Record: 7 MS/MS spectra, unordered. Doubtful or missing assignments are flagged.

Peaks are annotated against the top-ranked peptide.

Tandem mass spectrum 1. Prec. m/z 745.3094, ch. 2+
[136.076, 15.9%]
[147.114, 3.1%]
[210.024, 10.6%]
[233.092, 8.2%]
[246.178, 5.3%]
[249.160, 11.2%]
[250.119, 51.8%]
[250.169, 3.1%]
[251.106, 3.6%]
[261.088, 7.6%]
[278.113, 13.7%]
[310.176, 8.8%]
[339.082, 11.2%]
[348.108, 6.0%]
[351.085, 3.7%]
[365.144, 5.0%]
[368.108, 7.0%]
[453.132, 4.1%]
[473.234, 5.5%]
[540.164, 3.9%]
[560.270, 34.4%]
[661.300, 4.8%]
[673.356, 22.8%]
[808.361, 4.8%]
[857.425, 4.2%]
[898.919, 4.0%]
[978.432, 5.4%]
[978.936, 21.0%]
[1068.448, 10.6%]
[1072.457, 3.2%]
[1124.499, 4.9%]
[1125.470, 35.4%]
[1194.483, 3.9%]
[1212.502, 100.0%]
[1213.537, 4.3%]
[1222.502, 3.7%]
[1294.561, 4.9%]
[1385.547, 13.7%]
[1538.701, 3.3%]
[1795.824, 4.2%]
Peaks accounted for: no ion series assigned
Candidates: unidentified

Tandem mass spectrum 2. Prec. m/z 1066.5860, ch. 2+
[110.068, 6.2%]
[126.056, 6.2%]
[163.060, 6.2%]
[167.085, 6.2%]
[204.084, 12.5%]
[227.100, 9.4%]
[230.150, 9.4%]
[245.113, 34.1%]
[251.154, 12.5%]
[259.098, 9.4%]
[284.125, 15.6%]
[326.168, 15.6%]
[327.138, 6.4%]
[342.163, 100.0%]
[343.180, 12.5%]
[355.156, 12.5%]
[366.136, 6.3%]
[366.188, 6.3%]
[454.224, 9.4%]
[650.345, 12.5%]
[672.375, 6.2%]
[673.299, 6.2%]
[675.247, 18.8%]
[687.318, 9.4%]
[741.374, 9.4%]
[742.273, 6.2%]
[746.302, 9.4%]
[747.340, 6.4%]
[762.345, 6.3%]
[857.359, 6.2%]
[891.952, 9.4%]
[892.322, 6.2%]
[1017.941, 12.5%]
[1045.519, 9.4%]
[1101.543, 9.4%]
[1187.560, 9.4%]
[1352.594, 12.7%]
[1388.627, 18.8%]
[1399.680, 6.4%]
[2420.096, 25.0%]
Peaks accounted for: no ion series assigned
Candidates: not identified

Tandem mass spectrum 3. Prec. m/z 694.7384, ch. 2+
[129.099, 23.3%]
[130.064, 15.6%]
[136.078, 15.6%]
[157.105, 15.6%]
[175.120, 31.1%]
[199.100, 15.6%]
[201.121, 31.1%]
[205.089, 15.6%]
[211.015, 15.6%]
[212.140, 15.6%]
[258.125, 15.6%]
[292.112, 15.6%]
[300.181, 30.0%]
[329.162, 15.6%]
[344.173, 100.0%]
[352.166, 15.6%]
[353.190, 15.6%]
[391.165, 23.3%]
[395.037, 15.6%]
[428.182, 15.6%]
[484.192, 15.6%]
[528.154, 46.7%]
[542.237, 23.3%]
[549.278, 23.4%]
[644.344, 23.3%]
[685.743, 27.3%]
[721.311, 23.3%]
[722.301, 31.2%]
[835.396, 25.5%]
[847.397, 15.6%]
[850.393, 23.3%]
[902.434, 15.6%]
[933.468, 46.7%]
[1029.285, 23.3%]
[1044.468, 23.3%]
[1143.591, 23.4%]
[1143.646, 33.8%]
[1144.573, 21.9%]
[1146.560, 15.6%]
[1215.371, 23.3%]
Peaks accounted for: no ion series assigned
Candidates: unidentified

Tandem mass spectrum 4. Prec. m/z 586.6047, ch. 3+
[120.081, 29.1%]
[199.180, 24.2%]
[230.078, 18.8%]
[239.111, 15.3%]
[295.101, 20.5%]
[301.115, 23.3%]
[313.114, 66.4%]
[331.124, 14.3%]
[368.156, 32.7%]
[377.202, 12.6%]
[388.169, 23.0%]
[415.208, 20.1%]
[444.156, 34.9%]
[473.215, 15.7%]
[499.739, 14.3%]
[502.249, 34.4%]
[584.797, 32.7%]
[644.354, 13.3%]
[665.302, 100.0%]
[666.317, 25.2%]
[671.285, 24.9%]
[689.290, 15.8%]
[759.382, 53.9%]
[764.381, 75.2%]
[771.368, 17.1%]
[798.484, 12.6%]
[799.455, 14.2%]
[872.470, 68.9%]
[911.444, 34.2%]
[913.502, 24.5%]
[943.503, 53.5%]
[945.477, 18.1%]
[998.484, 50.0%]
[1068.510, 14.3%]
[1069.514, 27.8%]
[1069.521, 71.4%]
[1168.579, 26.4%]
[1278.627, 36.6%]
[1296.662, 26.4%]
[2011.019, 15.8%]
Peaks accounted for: no ion series assigned
Candidates: unidentified

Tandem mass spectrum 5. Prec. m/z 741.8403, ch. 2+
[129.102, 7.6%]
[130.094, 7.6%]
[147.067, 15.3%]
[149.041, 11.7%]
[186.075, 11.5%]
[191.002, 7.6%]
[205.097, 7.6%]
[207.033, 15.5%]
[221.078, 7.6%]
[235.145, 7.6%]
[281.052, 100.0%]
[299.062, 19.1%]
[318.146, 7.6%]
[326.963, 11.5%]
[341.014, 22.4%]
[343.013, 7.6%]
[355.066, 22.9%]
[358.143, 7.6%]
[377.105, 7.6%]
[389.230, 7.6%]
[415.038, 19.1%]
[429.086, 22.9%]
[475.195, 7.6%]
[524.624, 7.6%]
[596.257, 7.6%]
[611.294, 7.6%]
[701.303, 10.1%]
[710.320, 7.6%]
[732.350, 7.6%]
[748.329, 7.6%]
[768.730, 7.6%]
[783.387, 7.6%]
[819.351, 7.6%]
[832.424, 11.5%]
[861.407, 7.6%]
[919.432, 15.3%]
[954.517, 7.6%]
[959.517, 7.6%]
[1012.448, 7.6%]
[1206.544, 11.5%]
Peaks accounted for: no ion series assigned
Candidates: none found

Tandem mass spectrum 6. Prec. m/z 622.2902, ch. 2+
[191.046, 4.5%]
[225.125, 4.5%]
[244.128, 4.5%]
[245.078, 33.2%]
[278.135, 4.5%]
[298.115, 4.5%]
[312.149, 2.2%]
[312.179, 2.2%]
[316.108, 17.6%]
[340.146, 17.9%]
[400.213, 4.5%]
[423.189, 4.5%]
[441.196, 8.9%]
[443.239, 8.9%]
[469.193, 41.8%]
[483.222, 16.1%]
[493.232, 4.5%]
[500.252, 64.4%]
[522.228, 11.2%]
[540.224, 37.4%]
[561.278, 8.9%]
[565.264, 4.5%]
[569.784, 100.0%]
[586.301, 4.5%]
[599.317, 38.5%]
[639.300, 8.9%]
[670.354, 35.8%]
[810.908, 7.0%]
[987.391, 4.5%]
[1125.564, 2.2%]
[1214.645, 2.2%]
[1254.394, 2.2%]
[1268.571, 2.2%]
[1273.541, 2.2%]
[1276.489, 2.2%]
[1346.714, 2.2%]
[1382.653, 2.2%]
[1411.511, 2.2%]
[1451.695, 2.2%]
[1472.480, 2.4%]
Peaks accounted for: no ion series assigned
Candidates: unknown

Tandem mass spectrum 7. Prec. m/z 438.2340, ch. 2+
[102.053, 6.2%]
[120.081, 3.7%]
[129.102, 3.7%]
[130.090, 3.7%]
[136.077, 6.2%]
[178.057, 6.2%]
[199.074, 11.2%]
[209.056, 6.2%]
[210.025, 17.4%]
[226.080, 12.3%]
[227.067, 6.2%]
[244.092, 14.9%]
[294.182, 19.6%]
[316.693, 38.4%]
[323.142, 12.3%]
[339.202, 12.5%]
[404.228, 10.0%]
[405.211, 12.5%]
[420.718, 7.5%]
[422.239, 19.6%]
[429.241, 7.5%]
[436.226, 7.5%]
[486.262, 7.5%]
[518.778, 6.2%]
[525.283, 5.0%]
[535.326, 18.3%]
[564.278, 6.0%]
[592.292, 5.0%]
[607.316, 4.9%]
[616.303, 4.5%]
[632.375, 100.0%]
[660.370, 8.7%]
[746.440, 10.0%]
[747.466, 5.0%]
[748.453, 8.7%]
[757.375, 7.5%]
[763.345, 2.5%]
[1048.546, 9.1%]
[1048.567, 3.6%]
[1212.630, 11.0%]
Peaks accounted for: 294.182 is y2, 422.239 is y3, 535.326 is y4, 632.375 is y5, 316.693 is y5 2+, 244.092 is b2, 129.102 is y1-H2O, 404.228 is y3-H2O, 405.211 is y3-NH3, 226.080 is b2-H2O, 227.067 is b2-NH3, 436.226 is b4-H2O, 564.278 is b5-H2O, 102.053 is a1, 339.202 is PLQ internal, 120.081 is F immonium
Candidates:
* ENPLQFK (fairly high)
Modified residues: none | Elemental formula: C40H62N10O12 | Explained intensity: 62%

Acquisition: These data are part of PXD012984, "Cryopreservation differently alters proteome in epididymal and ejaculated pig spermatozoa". Organism of origin: Sus scrofa domesticus. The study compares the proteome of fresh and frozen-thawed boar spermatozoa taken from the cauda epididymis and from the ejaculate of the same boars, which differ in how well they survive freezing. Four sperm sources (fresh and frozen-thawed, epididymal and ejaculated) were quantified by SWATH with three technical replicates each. Sample conditions: material: spermatozoa. The sample was digested using trypsin. The peptides were measured on TripleTOF 5600.